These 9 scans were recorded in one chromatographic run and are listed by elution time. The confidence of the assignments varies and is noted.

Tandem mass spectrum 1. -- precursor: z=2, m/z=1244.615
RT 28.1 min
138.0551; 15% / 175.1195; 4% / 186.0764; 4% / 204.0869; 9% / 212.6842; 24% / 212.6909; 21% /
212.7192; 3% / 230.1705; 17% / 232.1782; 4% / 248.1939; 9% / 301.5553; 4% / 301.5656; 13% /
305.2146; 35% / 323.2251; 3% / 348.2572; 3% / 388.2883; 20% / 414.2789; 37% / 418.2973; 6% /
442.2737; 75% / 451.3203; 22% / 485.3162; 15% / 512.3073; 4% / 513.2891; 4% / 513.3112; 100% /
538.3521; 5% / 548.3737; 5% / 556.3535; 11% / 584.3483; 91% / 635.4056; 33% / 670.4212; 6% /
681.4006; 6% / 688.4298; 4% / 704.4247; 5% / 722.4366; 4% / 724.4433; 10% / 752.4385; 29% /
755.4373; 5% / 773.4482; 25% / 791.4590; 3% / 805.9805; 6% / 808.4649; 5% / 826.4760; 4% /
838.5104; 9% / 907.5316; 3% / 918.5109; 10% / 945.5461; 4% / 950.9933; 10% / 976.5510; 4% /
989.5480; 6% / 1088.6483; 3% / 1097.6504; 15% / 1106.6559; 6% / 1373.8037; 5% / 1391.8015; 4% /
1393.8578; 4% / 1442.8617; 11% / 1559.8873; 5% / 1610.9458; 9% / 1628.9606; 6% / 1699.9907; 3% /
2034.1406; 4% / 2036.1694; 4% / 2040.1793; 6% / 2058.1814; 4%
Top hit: (+304.21)-HAAPAPS(+79.97)AK(+304.21)S(+79.97)S(+79.97)PSK(+304.21) - fairly high, 95%
PTMs: a TMTpro tag on the N-terminus, phosphorylation on S7, a TMTpro tag on K9, phosphorylation on S10, phosphorylation on S11 and a TMTpro tag on K14 | Matched intensity: 58%
Annotation: tag ion 305.2146 | a1 414.2789 | b1 442.2737 | y1 451.3203 | a2 485.3162 | b2 513.3112 | y2 538.3521 | a3 556.3535 | b3 584.3483 | y3 635.4056 | b4 681.4006 | y4-H3PO4 704.4247 | a5 724.4433 | b5 752.4385 | b7-H3PO4 918.5109 | b8-H3PO4 989.5480

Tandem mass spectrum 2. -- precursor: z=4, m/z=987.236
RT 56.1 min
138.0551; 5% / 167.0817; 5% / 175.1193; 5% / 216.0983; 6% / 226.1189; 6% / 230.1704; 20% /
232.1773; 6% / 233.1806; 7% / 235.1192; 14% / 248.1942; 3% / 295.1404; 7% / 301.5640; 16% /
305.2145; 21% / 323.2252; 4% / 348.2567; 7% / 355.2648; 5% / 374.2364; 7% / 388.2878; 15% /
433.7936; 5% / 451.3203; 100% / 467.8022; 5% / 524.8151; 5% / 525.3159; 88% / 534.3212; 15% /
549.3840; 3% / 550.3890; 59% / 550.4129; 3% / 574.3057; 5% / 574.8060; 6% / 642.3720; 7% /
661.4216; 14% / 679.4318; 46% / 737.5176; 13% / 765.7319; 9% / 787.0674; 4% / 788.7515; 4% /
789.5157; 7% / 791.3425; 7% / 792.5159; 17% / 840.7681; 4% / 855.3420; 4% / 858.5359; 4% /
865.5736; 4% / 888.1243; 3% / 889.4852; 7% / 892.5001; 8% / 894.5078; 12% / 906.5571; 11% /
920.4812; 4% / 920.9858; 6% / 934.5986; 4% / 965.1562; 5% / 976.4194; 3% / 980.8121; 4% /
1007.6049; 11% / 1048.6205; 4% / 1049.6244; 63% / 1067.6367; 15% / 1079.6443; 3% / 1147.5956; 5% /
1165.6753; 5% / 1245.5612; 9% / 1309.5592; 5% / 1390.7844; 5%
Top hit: (+304.21)-K(+304.21)QS(+79.97)DPHSM(+15.99)DRDGQTVS(+79.97)PQSATNLEVK(+304.21) as its M+2 isotope - medium, 65% / (+304.21)-K(+304.21)QS(+79.97)DPHS(+79.97)M(+15.99)DRDGQTVSPQSATNLEVK(+304.21) as its M+2 isotope - very low, 20% / (+304.21)-K(+304.21)QS(+79.97)DPHSM(+15.99)DRDGQT(+79.97)VSPQSATNLEVK(+304.21) as its M+2 isotope - very low, 10%
The fragments leave the site open.
Annotation, assuming the first: int(QS) 216.0983 | int(PQ) 226.1189 | int(PH) 235.1192 | tag ion 305.2145 | y1 451.3203 | b3-H3PO4^2 467.8022 | b4-H3PO4^2 525.3159 | y2 550.3890 | b4^2 574.3057 | b4^2 isotope 574.8060 | b6-H3PO4^2 642.3720 | y3-H2O 661.4216 | y3 679.4318 | b1 737.5176 | y4 792.5159 | b2 865.5736 | y5 906.5571 | b3-H3PO4 934.5986 | y6 1007.6049 | b4-H3PO4 1049.6244 | b4 1147.5956 | y8 1165.6753 | y10 1390.7844

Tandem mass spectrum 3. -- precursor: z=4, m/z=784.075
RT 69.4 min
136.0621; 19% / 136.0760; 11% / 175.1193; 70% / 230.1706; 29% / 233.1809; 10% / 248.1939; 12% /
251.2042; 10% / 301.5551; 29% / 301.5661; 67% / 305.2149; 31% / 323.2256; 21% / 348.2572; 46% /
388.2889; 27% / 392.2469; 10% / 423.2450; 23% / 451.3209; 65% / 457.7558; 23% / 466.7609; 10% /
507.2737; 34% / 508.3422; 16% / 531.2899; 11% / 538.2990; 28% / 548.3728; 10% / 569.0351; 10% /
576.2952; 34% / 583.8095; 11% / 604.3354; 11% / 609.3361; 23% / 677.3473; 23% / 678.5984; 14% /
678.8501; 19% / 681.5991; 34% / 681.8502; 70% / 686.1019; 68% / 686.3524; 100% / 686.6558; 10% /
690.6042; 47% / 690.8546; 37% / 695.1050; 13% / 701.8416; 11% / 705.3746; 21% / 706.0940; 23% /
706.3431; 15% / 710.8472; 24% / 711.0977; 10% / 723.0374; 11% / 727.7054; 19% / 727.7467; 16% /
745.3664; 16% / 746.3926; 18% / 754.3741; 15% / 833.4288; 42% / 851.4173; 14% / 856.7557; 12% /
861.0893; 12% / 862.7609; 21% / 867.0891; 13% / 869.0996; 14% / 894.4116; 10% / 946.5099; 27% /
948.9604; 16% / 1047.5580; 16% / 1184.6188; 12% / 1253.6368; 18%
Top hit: (+304.21)-SDS(+79.97)LRSFS(+79.97)S(+79.97)DRS(+79.97)HTLSHASYLR - low, 60% / (+304.21)-SDS(+79.97)LRS(+79.97)FSS(+79.97)DRS(+79.97)HTLSHASYLR - very low, 15% / (+304.21)-SDS(+79.97)LRS(+79.97)FS(+79.97)SDRS(+79.97)HTLSHASYLR - very low, 15%
The fragments leave the site open.
Annotation, assuming the first: imm(Y) 136.0760 | y1 175.1193 | tag ion 305.2149 | b1 392.2469 | b5-H3PO4^2 423.2450 | b6-H3PO4^2 466.7609 | b2 507.2737 | y4 538.2990 | b3-H3PO4 576.2952 | y10-H2O^2 583.8095 | y5 609.3361 | y12-H3PO4^2 705.3746 | y6 746.3926 | y7 833.4288 | y8 946.5099 | y9 1047.5580 | y10 1184.6188 | y11-H3PO4 1253.6368

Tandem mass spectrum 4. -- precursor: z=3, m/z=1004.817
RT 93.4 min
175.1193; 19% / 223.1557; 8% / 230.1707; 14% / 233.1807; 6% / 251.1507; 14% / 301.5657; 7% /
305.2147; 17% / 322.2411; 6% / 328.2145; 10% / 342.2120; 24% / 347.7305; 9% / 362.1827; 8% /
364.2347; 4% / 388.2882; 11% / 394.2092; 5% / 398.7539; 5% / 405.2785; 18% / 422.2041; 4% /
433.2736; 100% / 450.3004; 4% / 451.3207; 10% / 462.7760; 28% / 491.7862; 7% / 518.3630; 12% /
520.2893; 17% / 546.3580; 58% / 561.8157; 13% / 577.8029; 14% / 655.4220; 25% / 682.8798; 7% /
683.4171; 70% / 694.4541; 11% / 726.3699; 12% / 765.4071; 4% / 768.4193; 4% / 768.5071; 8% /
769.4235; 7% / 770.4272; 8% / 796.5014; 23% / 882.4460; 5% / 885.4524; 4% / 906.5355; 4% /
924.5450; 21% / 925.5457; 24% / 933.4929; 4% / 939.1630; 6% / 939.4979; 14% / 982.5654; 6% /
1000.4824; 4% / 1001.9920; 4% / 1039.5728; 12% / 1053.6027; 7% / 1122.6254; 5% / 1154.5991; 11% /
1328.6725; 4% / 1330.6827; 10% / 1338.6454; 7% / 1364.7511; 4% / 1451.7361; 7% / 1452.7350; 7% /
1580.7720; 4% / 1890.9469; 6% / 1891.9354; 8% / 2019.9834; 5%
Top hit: unidentified

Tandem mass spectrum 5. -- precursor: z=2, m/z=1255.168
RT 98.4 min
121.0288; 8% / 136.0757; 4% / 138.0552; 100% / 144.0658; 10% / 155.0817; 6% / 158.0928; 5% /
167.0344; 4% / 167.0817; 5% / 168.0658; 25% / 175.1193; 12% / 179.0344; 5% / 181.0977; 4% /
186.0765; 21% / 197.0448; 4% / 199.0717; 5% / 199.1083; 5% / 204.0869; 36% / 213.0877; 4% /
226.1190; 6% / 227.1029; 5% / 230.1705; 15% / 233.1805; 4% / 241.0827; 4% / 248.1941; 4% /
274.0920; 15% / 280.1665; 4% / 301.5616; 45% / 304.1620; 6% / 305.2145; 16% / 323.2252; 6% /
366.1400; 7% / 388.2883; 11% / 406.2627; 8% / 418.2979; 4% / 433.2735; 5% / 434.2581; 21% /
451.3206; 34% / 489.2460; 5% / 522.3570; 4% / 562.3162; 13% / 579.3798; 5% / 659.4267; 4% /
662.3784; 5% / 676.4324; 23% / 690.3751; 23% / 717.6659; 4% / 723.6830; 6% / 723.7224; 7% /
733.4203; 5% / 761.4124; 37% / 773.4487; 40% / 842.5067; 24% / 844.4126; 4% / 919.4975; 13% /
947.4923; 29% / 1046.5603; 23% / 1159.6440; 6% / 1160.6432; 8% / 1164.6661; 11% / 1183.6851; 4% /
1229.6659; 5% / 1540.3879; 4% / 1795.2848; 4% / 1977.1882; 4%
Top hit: (+304.21)-EQQAWVISPPQPS(+79.97)PQK(+304.21) as its M+1 isotope - fairly high, 95%
PTMs: a TMTpro tag on the N-terminus, phosphorylation on S13 and a TMTpro tag on K16 | Matched intensity: 38%
Annotation: tag ion 305.2145 | a1 406.2627 | b1 434.2581 | y1 451.3206 | b2 562.3162 | y2 579.3798 | a3 662.3784 | y3 676.4324 | b3 690.3751 | a4 733.4203 | b4 761.4124 | y5-H3PO4 842.5067 | a5 919.4975 | b5 947.4923 | b6 1046.5603 | b7 1159.6440 | b7 isotope 1160.6432 | y8-H3PO4 1164.6661

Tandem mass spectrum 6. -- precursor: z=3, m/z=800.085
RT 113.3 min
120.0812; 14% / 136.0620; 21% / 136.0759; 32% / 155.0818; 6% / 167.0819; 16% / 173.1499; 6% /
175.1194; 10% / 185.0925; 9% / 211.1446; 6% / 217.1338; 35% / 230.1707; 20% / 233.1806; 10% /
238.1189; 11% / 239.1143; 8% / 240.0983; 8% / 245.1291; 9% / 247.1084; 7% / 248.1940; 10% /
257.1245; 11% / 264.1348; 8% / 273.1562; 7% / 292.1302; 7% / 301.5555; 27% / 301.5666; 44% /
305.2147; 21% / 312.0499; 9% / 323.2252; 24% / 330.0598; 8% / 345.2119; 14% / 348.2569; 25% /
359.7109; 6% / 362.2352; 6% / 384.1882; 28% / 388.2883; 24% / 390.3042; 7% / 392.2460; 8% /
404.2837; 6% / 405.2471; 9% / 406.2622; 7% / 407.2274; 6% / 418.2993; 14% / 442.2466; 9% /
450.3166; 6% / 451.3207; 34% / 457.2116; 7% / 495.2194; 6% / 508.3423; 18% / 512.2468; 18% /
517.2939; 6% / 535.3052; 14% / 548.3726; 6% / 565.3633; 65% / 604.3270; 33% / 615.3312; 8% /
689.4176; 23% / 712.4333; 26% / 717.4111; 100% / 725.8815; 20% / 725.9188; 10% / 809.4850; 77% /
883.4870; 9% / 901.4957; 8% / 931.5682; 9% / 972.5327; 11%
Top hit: (+304.21)-TES(+79.97)LPSAQQYVPFGGK(+304.21) as its M+1 isotope - fairly high, 95%
PTMs: a TMTpro tag on the N-terminus, phosphorylation on S3 and a TMTpro tag on K16 | Matched intensity: 57%
Annotation: imm(F) 120.0812 | imm(Y) 136.0759 | int(PS-H2O) 167.0819 | int(PS) 185.0925 | int(LP) 211.1446 | int(PF-CO) 217.1338 | int(PF) 245.1291 | int(QQ) 257.1245 | int(QY-CO) 264.1348 | int(QY) 292.1302 | tag ion 305.2147 | int(PSAQ) 384.1882 | y5^2 405.2471 | b1 406.2622 | y1 451.3207 | y2 508.3423 | int(PSAQQ) 512.2468 | b2-H2O 517.2939 | b2 535.3052 | y3 565.3633 | b3-H3PO4 604.3270 | y4 712.4333 | b4-H3PO4 717.4111 | y5 809.4850 | b6-H3PO4 901.4957 | b7-H3PO4 972.5327

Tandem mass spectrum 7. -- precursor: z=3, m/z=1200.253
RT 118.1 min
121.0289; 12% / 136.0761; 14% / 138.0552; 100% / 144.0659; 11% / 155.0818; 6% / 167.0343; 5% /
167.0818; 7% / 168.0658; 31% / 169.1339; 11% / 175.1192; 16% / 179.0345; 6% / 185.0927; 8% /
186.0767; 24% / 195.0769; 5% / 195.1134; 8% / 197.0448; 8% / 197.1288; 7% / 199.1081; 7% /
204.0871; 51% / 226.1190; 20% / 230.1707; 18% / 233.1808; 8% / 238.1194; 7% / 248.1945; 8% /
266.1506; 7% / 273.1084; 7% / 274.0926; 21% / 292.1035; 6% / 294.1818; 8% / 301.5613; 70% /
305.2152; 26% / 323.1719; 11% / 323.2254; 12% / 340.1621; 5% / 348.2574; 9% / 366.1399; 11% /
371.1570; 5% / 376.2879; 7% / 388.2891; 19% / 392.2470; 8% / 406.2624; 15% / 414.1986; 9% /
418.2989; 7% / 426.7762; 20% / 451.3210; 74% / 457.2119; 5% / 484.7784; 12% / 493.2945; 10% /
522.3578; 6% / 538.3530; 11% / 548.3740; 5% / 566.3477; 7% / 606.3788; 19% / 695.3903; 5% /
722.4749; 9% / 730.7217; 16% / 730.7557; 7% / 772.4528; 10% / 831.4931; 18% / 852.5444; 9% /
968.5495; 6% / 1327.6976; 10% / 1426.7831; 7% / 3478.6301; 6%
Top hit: (+304.21)-TSLPQHVMEPPVGAAAAGTS(+79.97)GSS(+79.97)LDSFSK(+304.21) as its M+1 isotope - very low, 20% / (+304.21)-TSLPQHVMEPPVGAAAAGTS(+79.97)GS(+79.97)SLDSFSK(+304.21) as its M+1 isotope - very low, 15% / (+304.21)-TSLPQHVMEPPVGAAAAGTSGS(+79.97)S(+79.97)LDSFSK(+304.21) as its M+1 isotope - very low, 15% / (+304.21)-TSLPQHVMEPPVGAAAAGT(+79.97)S(+79.97)GSSLDSFSK(+304.21) as its M+1 isotope - very low, 15%
The fragments leave the site open.
Annotation, assuming the first: tag ion 305.2152 | b1 406.2624 | y1 451.3210 | b6^2 484.7784 | b2 493.2945 | y2 538.3530 | b3 606.3788 | y4 772.4528 | b5 831.4931 | b6 968.5495 | b9 1327.6976

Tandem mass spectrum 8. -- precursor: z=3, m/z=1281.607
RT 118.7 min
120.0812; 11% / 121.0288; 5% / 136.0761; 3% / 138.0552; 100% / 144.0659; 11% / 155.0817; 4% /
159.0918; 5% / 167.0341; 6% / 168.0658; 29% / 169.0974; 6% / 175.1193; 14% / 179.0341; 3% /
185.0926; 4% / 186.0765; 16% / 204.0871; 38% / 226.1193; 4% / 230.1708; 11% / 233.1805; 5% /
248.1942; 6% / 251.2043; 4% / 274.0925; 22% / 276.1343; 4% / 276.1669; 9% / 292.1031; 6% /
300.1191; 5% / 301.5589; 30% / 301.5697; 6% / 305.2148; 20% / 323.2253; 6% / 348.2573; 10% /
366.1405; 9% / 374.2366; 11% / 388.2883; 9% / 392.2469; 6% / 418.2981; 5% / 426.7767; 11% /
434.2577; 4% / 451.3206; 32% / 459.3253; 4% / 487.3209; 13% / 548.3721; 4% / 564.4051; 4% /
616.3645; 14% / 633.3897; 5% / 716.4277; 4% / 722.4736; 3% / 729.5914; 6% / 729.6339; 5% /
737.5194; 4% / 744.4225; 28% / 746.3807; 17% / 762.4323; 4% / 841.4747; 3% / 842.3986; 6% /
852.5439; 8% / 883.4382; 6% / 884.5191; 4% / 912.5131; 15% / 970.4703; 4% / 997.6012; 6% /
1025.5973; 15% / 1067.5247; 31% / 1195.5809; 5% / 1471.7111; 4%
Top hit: (+304.21)-S(+79.97)IEQPALPSDWSEQNSAFFQQPSHGGNLETR as its M+1 isotope - fairly high, 90%
PTMs: a TMTpro tag on the N-terminus and phosphorylation on S1 | Matched intensity: 31%
Annotation: imm(F) 120.0812 | imm(W) 159.0918 | y1 175.1193 | y2 276.1669 | int(PSD) 300.1191 | tag ion 305.2148 | b2-H3PO4 487.3209 | b3-H3PO4 616.3645 | b4-H3PO4 744.4225 | y7 746.3807 | b5-H3PO4 841.4747 | b4 842.3986 | y8 883.4382 | b6-H3PO4 912.5131 | y9 970.4703 | b7-H3PO4 1025.5973 | y10 1067.5247 | y11 1195.5809

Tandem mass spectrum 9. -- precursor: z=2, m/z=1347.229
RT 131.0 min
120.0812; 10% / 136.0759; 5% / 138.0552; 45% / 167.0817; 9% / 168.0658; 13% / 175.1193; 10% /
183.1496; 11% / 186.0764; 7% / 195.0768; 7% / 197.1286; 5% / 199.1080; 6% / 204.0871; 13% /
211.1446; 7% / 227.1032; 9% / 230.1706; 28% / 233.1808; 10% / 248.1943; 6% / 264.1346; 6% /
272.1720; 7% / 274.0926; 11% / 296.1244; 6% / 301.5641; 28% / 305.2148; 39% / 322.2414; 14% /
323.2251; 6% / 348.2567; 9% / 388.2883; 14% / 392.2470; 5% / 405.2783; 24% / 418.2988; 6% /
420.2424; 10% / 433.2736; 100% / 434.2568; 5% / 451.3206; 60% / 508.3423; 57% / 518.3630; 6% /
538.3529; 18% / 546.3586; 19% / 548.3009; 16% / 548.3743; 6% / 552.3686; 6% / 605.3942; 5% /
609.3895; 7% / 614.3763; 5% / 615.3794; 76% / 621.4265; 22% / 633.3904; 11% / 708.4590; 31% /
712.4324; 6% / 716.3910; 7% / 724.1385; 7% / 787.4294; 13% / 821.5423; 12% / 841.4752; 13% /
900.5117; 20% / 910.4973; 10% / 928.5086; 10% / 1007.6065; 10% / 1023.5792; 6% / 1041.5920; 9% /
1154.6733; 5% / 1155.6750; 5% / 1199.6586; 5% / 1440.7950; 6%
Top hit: (+304.21)-QLS(+79.97)PESLGTLQFGELSLGK(+304.21) as its M+1 isotope - fairly high, 85% / (+304.21)-QLSPES(+79.97)LGTLQFGELSLGK(+304.21) as its M+1 isotope - very low, 10%
The fragments leave the site open.
PTMs: a TMTpro tag on the N-terminus, phosphorylation on S3 and a TMTpro tag on K19 | Matched intensity: 55%
Annotation, assuming the first: imm(F) 120.0812 | int(PE-CO) 199.1080 | int(PE) 227.1032 | tag ion 305.2148 | a1 405.2783 | b1 433.2736 | y1 451.3206 | y2 508.3423 | a2 518.3630 | b2 546.3586 | b3-H3PO4 615.3794 | y3 621.4265 | y4 708.4590 | b4-H3PO4 712.4324 | y5 821.5423 | b5-H3PO4 841.4752 | b6-H3PO4 928.5086 | y7 1007.6065 | b7-H3PO4 1041.5920 | y8 1154.6733 | y8 isotope 1155.6750 | b9-H3PO4 1199.6586 | b11-H3PO4 1440.7950

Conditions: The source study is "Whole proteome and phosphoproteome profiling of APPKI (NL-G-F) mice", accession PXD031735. The sample under study is from Mus musculus. Sample conditions: material: brain. Digestion of the proteins employed trypsin. Mass spectrometer Q Exactive HF, fragmentation HCD.